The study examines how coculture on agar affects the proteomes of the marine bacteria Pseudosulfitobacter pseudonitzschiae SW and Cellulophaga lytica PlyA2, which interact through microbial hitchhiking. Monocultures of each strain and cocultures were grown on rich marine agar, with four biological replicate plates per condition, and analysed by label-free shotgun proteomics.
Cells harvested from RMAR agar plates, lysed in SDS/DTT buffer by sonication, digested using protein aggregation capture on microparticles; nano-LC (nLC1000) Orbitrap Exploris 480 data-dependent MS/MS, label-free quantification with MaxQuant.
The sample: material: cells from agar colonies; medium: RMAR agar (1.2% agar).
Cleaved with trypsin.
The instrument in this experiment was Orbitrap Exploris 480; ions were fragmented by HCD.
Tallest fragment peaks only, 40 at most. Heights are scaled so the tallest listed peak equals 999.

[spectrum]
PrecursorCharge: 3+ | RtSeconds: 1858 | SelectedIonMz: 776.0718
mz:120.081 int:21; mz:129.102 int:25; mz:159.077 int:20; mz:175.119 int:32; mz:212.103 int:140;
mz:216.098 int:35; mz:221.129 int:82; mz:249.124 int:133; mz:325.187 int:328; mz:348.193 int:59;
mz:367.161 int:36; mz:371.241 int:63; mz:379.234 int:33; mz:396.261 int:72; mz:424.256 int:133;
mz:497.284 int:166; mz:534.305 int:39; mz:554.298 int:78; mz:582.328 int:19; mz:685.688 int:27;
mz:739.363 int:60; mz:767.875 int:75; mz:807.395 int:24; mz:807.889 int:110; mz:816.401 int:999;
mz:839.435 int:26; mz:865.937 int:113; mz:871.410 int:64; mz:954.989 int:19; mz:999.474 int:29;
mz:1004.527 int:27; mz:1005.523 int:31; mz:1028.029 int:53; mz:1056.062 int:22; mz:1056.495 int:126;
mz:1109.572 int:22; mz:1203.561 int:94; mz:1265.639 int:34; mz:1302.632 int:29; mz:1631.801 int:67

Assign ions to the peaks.
m/z 175.12: y1
m/z 371.24: y3
m/z 534.31: y4
m/z 1004.53: y8
m/z 1265.64: y10
m/z 739.36: y12++
m/z 767.88: y13++
m/z 1631.80: y14
m/z 816.40: y14++
m/z 865.94: y15++
m/z 1028.03: y18++
m/z 685.69: y18+++
m/z 159.08: b2
m/z 807.40: y14-H2O++
m/z 807.89: y14-NH3++
m/z 212.10: internal PN
m/z 325.19: internal IPN
m/z 367.16: internal PGPD
m/z 424.26: internal PNLV
m/z 120.08: Imm-F
m/z 1005.52: y8 M+1

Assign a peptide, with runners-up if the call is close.
TGIPNLVPGPDNFNNNKYPVR
Probability: 99%